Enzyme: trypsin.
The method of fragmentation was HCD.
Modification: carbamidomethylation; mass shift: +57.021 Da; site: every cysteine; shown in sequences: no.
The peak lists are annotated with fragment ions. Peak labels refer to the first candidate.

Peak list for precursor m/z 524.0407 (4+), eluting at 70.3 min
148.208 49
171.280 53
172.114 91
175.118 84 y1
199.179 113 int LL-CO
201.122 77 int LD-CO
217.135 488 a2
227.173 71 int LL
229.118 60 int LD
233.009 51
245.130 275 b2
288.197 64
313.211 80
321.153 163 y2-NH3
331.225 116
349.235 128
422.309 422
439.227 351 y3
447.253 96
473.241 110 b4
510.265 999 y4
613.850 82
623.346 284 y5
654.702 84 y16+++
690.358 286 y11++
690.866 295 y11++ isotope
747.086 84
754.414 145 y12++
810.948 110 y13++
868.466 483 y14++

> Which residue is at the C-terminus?
Residue: arginine (R).

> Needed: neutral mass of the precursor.
Using (m/z − 1.00728) × 4, the mass is 2092.134 Da.

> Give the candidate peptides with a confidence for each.
1) MLLDIKTRLEQEIATYR, probability 0.99

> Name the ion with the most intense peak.
That's y4 at m/z 510.265, in other words the last 4 residues (ATYR), charge 1+.

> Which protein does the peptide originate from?
Keratin, type I cytoskeletal 15 (KRT15, P19012), residues 391 to 407 (shared; other genes: 1).

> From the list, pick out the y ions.
y1, y3, y4, y5, y11, y12, y13, y14 and y16.